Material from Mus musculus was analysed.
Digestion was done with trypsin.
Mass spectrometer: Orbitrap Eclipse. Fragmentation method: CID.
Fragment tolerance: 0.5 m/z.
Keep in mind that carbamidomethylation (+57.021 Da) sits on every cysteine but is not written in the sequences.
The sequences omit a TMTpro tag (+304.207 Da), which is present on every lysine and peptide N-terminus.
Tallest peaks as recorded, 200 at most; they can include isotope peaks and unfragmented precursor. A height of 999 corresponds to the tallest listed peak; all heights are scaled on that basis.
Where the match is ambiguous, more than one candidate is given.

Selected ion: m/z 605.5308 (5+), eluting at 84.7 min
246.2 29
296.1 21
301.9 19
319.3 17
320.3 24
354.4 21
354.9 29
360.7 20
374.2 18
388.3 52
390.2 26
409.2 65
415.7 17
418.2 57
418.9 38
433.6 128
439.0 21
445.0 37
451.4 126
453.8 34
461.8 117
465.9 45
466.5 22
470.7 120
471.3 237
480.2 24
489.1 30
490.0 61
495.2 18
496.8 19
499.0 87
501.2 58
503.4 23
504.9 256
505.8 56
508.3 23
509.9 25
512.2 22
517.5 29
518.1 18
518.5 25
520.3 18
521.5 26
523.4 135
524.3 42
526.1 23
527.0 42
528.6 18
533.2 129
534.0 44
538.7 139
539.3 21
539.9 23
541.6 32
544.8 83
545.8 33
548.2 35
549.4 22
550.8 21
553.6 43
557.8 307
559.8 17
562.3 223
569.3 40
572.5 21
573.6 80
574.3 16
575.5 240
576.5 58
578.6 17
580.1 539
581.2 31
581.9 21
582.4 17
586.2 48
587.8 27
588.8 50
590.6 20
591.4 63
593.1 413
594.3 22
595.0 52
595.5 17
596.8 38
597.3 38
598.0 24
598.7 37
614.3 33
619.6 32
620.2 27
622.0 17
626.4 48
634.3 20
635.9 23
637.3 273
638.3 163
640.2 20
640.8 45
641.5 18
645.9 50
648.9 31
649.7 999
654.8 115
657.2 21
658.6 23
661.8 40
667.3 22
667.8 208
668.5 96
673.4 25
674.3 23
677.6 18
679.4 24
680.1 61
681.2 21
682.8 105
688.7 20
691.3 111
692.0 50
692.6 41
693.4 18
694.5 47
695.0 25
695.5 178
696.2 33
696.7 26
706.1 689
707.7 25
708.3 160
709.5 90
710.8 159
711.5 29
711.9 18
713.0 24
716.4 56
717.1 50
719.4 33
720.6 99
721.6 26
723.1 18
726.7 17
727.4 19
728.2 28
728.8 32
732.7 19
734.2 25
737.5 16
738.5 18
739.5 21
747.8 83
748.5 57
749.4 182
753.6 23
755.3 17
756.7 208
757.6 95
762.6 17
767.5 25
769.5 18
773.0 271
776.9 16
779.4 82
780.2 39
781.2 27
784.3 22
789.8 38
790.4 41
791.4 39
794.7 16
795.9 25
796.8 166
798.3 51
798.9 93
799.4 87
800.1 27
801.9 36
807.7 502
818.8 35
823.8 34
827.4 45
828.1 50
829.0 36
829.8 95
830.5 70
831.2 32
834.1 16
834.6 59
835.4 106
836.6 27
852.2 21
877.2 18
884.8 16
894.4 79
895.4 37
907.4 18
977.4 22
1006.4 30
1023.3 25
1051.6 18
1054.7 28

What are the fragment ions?
246.2 (y2 +AR) | 523.4 (y4 +NY) | 637.3 (y5 +N) | 708.3 (y6 +A) | 779.4 (y7 +A) | 894.4 (y8 +D) | 807.7 (y12^2+) | 830.5 (b4) | 593.1 (b7^2+ +PEQ) | 649.7 (b8^2+ +L) | 706.1 (b9^2+ +I) | 756.7 (b10^2+ +T) | 749.4 (b14^3+) | 773.0 (b15^3+ +A) | 796.8 (b16^3+ +A) | 691.3 (y6-17) | 524.3 (y4 isotope) | 709.5 (y6 isotope) | 895.4 (y8 isotope)

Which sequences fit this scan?
QLFHPEQLITGKEDAANNYAR (secure, 99%)

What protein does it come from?
Tubulin alpha-1A chain (Tuba1a, P68369), residues 85 to 105; number of other genes with the same peptide: 6.